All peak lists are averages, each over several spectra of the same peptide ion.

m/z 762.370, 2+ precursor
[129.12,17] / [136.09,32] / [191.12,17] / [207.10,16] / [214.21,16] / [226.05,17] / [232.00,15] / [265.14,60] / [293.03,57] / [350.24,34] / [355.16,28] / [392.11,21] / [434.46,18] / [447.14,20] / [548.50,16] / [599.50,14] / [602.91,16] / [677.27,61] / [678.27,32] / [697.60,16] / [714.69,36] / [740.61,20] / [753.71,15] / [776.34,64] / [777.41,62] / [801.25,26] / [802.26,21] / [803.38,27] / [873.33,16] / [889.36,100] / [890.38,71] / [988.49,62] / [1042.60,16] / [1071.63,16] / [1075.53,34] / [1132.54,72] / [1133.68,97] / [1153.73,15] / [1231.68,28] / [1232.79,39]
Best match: EYVGSVIVNESN(deam)GR
Probability: 98%
Calculated monoisotopic mass: 1522.7264 Da
Intensity explained: 53%
Backbone bonds with an ion: 8 of 13
Source protein: Pyrroloquinoline quinone transporter (pqqU, P76115)
Protein positions: 666-679
Organism: Escherichia coli
Explained peaks:
Y immonium: 136.09
y2-H2O: 214.21
y2: 232.00
a2: 265.14
b2: 293.03
b3: 392.11
y6: 677.27
y6 M+1: 678.27
y7: 776.34
y8: 889.36
y8 M+1: 890.38
y9: 988.49
y10: 1075.53
y11: 1132.54
y12: 1231.68

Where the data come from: Derived from Escherichia coli. Fragmentation was done with HCD. Fragment tolerance: 0.5 m/z.